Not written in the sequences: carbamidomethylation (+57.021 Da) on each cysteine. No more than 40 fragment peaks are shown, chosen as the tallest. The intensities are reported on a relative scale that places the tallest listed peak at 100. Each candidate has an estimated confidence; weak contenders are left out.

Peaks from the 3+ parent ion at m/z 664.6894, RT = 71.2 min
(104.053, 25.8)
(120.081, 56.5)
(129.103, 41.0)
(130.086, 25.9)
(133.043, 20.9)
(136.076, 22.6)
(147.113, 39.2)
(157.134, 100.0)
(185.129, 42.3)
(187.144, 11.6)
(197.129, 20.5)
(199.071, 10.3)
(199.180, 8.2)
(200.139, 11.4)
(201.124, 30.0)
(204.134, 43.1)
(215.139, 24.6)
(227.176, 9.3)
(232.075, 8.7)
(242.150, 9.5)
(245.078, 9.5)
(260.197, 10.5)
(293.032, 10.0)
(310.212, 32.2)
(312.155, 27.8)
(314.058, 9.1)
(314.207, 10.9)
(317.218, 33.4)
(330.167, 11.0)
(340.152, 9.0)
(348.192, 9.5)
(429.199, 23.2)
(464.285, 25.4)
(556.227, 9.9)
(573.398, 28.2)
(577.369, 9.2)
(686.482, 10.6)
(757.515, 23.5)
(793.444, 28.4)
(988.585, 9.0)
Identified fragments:
- y1+ +K, 147.113
- y2+ +G, 204.134
- y3+ +L, 317.218
- y4+ +F, 464.285
- y5+ +L, 577.369
- y7+ +ES, 793.444
- b2+ +AI, 185.129
- b4+ +EN[+0.9840], 429.199
- y1-H2O+, 129.103
- y1-NH3+, 130.086
- a2+, 157.134
- internal-TL-CO, 187.144
- internal-TL-H2O, 197.129
- internal-SL, 201.124
- internal-TL, 215.139
- internal-EN[+0.9840], 245.078
- internal-IDT-H2O, 312.155
- internal-IDT, 330.167
- internal-SLF, 348.192
- immonium F, 120.081
Possible peptides:
1) AIEN[+0.9840]IDTLTNLESLFLGK: probable, 85%
2) something else: unlikely, 15%
Modified residues: deamidation on N4; Chemical formula: C89H146N20O31

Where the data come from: The sample under study is from Homo sapiens. Sample details: material: ejaculated spermatozoa. The digest was prepared with trypsin. Ions fragmented via HCD.